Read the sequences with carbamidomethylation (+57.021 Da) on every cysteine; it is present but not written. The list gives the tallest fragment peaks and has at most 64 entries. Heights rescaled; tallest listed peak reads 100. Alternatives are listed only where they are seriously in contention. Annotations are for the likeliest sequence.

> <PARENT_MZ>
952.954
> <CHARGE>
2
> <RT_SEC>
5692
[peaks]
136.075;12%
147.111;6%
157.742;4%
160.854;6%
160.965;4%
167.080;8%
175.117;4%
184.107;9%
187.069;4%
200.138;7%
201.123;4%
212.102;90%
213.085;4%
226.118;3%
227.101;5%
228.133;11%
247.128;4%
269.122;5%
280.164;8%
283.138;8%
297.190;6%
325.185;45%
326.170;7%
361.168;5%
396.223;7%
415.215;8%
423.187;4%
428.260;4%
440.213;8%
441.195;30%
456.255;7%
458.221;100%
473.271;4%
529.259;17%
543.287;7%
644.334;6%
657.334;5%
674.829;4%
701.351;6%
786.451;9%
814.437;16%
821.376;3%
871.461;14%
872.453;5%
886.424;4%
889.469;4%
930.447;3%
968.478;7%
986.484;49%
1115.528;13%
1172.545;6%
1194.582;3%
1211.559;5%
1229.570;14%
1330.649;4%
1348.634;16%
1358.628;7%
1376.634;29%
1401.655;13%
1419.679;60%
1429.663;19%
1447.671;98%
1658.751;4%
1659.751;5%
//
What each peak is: 247.128 [y2], 361.168 [y3], 458.221 [y4], 529.259 [y5], 456.255 [b4], 543.287 [b5], 644.334 [b6], 701.351 [b7], 814.437 [b8], 871.461 [b9], 986.484 [b10], 1115.528 [b11], 1172.545 [b12], 1229.570 [b13], 1376.634 [b14], 1447.671 [b15], 1658.751 [b17], 886.424 [b18(2+)], 440.213 [y4-H2O], 441.195 [y4-NH3], 269.122 [b2-NH3], 968.478 [b10-H2O], 1211.559 [b13-H2O], 1358.628 [b14-H2O], 1429.663 [b15-H2O], 821.376 [b17-NH3(2+)], 428.260 [a4], 1348.634 [a14], 1419.679 [a15], 184.107 [int PN-CO], 187.069 [int EG], 200.138 [int NL-CO], 201.123 [int LS], 212.102 [int PN], 228.133 [int NL], 283.138 [int APN], 325.185 [int PNL], 396.223 [int APNL], 1659.751 [b17+i]
Leading candidate: ERGLSTGLGDEGGFAPNLD
P(correct): 99%
Modified residues: none | Molecular formula: C80H125N23O31 | Calculated mass: 1903.8912 Da | Explained intensity: 84% | Cleavages seen: 15 of 18 | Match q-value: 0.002 | Peptide ends: one end was not made by the enzyme | Order taken from the database: E1-L4

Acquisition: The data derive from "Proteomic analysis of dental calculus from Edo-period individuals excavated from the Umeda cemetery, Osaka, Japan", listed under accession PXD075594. Experimental condition: organism: Homo sapiens; material: dental calculus (archaeological). The digest was prepared with trypsin. Run on Q Exactive Plus, fragmented with HCD.